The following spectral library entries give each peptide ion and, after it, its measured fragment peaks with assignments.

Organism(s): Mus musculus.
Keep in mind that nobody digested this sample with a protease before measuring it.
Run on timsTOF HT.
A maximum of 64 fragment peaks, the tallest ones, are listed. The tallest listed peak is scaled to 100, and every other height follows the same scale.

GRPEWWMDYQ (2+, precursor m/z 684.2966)
x=251.100; h=5,
x=293.112; h=13; label=y2-NH3,
x=310.137; h=51; label=y2,
x=392.695; h=11,
x=397.207; h=5,
x=398.118; h=7,
x=409.154; h=5,
x=410.138; h=7; label=int(MDY),
x=412.228; h=5; label=a4,
x=425.168; h=11; label=y3,
x=425.240; h=5,
x=433.159; h=10,
x=440.225; h=27; label=b4,
x=473.218; h=5,
x=529.726; h=7; label=b8^2+,
x=529.739; h=5,
x=530.232; h=16,
x=538.193; h=5; label=y4-H2O,
x=556.208; h=19; label=y4,
x=588.760; h=6,
x=596.992; h=5,
x=597.262; h=5,
x=598.311; h=12; label=a5,
x=610.594; h=5,
x=611.267; h=8; label=b9^2+,
x=611.763; h=15,
x=626.308; h=58; label=b5,
x=631.989; h=20,
x=632.326; h=32,
x=632.344; h=4,
x=632.658; h=22,
x=637.871; h=5,
x=650.998; h=21,
x=651.016; h=4,
x=651.666; h=7,
x=654.848; h=5,
x=654.859; h=6,
x=655.359; h=6,
x=675.574; h=5,
x=675.795; h=5,
x=678.359; h=4,
x=688.531; h=4,
x=719.164; h=5,
x=742.287; h=21; label=y5,
x=778.388; h=4,
x=778.402; h=5,
x=782.302; h=4,
x=784.392; h=7; label=a6,
x=785.385; h=6,
x=808.606; h=4,
x=812.386; h=61; label=b6,
x=814.382; h=5,
x=842.413; h=18,
x=843.926; h=4,
x=844.789; h=4,
x=845.331; h=6; label=int(PEWWMD),
x=876.653; h=5,
x=915.432; h=14; label=a7,
x=943.420; h=42; label=b7,
x=947.474; h=6,
x=975.992; h=16,
x=1058.451; h=100; label=b8,
x=1221.512; h=34; label=b9,
x=1222.500; h=6
Certainty: 0.99